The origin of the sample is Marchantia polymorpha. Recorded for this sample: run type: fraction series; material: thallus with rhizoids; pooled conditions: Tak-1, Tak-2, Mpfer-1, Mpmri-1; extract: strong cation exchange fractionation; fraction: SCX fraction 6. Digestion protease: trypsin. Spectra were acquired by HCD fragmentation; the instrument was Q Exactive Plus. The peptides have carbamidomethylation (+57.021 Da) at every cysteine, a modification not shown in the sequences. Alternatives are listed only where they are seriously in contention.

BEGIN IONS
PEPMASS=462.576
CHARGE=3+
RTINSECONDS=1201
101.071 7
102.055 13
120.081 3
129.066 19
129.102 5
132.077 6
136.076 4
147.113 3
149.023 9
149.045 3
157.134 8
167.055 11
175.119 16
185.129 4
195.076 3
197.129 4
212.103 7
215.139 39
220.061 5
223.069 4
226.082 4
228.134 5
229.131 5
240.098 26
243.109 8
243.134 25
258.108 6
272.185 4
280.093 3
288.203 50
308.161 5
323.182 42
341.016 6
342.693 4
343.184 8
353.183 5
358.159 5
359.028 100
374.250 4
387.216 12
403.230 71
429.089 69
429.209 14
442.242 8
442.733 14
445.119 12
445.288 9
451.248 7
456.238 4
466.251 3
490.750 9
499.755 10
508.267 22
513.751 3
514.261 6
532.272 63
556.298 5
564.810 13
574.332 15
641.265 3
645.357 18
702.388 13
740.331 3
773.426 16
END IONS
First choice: EQLNQAQEAAKR, secure
Calculated mass: 1384.7059 Da
Bonds covered: 9 of 11
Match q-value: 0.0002
Precursor neutral mass: 1384.706 Da
Order not fixed by the main ion series: E1-Q2, A10-K11
Fragment ions: 101.07 immonium Q, 102.06 a(1), 175.12 y(1), 240.10 b(2)-H2O, 258.11 b(2), 342.69 y(6)-H2O²⁺, 343.18 y(6)-NH3²⁺, 353.18 b(3)-H2O, 374.25 y(3), 387.22 y(7)²⁺, 442.24 y(8)-H2O²⁺, 442.73 y(8)-NH3²⁺, 445.29 y(4), 451.25 y(8)²⁺, 499.76 y(9)-NH3²⁺, 508.27 y(9)²⁺, 556.30 y(10)-NH3²⁺, 564.81 y(10)²⁺, 574.33 y(5), 702.39 y(6), 773.43 y(7)